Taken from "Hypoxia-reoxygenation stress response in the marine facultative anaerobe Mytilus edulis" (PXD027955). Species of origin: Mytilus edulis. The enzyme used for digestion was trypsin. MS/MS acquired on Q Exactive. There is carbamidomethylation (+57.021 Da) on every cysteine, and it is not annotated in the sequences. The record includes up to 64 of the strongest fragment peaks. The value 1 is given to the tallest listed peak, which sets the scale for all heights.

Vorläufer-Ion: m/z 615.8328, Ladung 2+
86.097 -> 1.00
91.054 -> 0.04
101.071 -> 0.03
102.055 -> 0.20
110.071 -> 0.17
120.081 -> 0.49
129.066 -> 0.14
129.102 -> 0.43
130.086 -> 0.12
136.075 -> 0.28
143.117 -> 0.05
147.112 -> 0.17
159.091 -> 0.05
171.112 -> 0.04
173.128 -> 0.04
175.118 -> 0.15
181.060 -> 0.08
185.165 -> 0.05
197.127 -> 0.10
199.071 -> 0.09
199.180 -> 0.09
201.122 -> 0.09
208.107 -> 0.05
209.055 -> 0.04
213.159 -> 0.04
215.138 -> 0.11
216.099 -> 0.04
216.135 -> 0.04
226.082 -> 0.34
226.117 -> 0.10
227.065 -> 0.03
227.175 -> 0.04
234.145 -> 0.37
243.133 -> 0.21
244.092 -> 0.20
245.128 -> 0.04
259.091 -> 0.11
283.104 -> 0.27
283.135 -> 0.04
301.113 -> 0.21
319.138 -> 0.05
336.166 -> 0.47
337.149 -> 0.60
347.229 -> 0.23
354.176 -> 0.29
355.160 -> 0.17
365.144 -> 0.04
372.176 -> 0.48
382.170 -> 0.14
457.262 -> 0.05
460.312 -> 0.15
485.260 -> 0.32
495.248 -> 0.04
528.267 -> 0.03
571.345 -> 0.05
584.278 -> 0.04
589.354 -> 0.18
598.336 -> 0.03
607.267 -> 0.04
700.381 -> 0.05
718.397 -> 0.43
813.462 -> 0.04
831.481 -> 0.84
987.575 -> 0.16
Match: ENGVLEELISK
How sure: firm
Runners-up: none in contention
Chemical formula: C53H91N13O20; Monoisotopic mass: 1229.6503 Da; Mass error: +0.6 ppm; Share of listed intensity explained: 66%; Bond coverage: 9 of 10; Residues whose order the peaks leave open: E1-N2
Peak assignments: 147.112 (y1); 234.145 (y2); 347.229 (y3); 460.312 (y4); 589.354 (y5); 718.397 (y6); 831.481 (y7); 987.575 (y9); 244.092 (b2); 301.113 (b3); 129.102 (y1-18); 130.086 (y1-17); 216.135 (y2-18); 571.345 (y5-18); 700.381 (y6-18); 457.262 (y8-17^2+); 226.082 (b2-18); 227.065 (b2-17); 283.104 (b3-18); 382.170 (b4-18); 102.055 (a1); 216.099 (a2); 173.128 (internal IS-28); 185.165 (internal VL-28); 199.180 (internal LI-28); 201.122 (internal IS); 213.159 (internal VL); 215.138 (internal LE-28); 227.175 (internal LI); 243.133 (internal LE); 259.091 (internal EE); 372.176 (internal LEE); 485.260 (internal LEEL); 86.097 (immonium L/I)